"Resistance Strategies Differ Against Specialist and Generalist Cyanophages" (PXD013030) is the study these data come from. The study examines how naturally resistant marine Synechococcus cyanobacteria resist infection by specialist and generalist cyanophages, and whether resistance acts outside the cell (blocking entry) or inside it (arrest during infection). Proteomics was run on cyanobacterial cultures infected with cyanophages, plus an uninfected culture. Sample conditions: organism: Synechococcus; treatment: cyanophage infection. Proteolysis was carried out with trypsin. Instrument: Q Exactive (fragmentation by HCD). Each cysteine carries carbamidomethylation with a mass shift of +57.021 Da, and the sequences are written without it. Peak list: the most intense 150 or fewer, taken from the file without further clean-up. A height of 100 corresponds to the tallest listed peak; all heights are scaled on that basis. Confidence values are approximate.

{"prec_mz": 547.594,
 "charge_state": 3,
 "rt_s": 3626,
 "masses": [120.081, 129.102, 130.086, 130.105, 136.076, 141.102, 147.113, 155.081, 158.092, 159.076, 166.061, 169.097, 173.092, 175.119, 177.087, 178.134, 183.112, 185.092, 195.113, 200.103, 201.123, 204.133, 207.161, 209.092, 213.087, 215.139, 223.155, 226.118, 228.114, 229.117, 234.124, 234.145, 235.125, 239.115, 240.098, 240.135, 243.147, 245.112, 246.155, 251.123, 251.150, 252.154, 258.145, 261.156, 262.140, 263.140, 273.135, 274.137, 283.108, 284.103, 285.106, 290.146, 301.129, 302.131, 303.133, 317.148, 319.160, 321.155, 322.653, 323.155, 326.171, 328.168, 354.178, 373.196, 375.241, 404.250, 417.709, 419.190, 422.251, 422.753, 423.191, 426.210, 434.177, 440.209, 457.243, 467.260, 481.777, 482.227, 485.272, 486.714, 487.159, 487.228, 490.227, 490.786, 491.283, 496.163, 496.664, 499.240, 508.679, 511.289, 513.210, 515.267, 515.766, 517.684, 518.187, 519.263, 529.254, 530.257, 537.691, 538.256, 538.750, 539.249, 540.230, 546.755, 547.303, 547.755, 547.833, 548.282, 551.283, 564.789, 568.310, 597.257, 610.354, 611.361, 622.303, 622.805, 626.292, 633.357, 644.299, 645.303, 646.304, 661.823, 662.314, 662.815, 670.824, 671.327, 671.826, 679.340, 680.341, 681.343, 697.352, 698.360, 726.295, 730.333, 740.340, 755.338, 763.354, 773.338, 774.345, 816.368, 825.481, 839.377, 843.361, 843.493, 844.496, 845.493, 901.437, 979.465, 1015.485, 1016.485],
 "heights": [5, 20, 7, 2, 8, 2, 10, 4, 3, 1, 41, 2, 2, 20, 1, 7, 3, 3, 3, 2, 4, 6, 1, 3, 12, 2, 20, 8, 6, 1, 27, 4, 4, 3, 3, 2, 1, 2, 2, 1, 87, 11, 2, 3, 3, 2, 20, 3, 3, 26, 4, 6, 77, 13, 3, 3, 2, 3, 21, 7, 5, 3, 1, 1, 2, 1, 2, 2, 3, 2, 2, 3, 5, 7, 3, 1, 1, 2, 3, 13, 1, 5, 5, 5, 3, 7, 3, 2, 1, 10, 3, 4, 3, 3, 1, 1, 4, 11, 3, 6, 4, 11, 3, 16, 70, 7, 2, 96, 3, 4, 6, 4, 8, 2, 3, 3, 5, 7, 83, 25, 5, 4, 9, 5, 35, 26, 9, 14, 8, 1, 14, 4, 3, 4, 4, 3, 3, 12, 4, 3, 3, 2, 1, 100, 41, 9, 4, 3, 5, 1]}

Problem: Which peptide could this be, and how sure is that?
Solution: YHPDINKEPGAEDR
Probability correct: 99%

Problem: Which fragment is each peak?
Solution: y6 (644.30); b2 (301.13); y12^2 (670.82); y12^2+i (671.33); y6+i (645.30); y6^2 (322.65); y1 (175.12); a2 (273.14); PDINKE internal (697.35); b2+i (302.13); y7 (773.34); b9-NH3^2 (539.25); y12^2+2i (671.83); y12-NH3^2 (662.31); Y immonium (136.08); PGA internal (226.12); y6^2+i (323.16); y2 (290.15); PDINK internal (568.31); y12-NH3^2+i (662.82); y6+2i (646.30); b5 (626.29); y4 (490.23); y9 (1015.49); PDI internal (326.17); y12-H2O^2 (661.82); y8 (901.44); y7+i (774.35); b6 (740.34); PDINKE internal+i (698.36); y10^2 (564.79); b4 (513.21); a2+i (274.14); INKE internal (485.27); y11^2+i (622.81); y7-H2O (755.34); y11^2 (622.30); y1-NH3 (158.09); b7-NH3^2 (426.21); b8-H2O (979.47); b2+2i (303.13); y3 (419.19); b8^2 (499.24); y9+i (1016.49)

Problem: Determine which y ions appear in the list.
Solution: y1, y2, y3, y4, y6, y7, y8, y9, y10, y11 and y12.

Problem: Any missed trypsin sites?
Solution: 1 missed: after K7.

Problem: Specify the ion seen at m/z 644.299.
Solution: The annotation at m/z 644.299 is y6, which stands for the last 6 residues (PGAEDR), charge 1+.

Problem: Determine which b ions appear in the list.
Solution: b2, b4, b5, b6 and b8.